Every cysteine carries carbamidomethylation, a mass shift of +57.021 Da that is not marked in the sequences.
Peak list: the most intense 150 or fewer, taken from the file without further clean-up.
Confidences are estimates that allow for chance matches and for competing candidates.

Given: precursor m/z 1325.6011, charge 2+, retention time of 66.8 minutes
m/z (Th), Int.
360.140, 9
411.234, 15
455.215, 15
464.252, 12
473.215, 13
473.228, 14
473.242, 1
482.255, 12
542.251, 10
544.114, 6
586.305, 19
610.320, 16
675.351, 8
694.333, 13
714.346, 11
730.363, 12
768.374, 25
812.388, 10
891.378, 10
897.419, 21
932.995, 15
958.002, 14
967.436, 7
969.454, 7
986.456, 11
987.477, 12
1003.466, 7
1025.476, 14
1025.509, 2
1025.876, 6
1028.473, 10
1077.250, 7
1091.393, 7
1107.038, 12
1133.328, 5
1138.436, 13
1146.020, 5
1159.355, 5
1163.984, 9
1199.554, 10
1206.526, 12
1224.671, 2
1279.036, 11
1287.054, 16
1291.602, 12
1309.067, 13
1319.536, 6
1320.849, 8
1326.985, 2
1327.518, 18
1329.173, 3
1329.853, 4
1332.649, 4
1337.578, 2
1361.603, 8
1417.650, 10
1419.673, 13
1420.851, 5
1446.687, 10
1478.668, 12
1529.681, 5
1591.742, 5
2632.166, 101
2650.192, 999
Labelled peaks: y4 at 482.255, y5 +Q at 610.320, y7 +GT at 768.374, y8 +E at 897.419, y9 +Q at 1025.476, y12 +QTY at 1417.650, y20^2+ at 1146.020, b3 +ETE at 360.140, b4 +I at 473.228, b5 +L at 586.305, b7 +SG at 730.363, b9 +SW at 1003.466, b12 +TEQ at 1361.603, y4-H2O at 464.252, y6-NH3 at 694.333, y13-NH3 at 1529.681, b4-H2O at 455.215, p at 2650.192
Candidates, best first:
#1 ETEILSGSWTEQTYQEGTQATYK [strong, 90%]
Mods: none | Cleavages seen: 12 of 22

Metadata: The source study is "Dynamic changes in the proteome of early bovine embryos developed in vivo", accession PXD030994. Sample source (organism): Bos taurus. Sample conditions: strain: Holstein (donor dams); material: pooled embryos; setting: developed in vivo; time: 8-12 cell stage. Protease used: trypsin. Data were collected on timsTOF Pro.